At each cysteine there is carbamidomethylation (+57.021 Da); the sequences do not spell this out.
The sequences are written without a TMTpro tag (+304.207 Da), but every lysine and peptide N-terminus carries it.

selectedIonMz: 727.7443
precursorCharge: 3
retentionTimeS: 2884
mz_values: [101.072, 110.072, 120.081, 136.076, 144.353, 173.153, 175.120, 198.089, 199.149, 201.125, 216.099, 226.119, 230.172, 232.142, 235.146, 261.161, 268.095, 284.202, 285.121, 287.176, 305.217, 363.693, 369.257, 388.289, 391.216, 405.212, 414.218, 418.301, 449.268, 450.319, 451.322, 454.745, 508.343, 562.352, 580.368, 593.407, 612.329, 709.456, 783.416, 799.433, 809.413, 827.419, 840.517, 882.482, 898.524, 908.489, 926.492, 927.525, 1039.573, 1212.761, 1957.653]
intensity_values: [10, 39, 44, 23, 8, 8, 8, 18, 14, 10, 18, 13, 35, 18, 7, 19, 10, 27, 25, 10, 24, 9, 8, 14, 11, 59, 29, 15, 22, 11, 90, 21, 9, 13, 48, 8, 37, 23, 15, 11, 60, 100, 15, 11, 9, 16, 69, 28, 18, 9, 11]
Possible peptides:
1. GSYNTVLSQSLFEK - 99%
Modifications: only the fixed ones
Explained intensity: 55%
Protein's organism: Mus musculus
Observed mass: 2180.211 Da
Stretches of unproven order: G1-S2, N4-T5, S8-S10, L11-F12
Fragment annotation: b5 at 827.419, y1 at 451.322, b6 at 926.492, b5-H2O at 809.413, y2 at 580.368, Imm-F at 120.081, b3 at 612.329, whole tag at 305.217, Imm-Y at 136.076, b2 at 449.268, int LF at 261.161, int NT-H2O at 198.089, b7 at 1039.573, int NT at 216.099, b6-H2O at 908.489, y4 at 840.517, y2-H2O at 562.352, Imm-Q at 101.072, int TV at 201.125

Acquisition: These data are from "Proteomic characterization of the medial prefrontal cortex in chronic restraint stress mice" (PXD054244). The sample was sourced from Mus musculus. Conditions of this sample: material: medial prefrontal cortex. Proteins were subjected to digestion with trypsin. Measured on Orbitrap Fusion Lumos.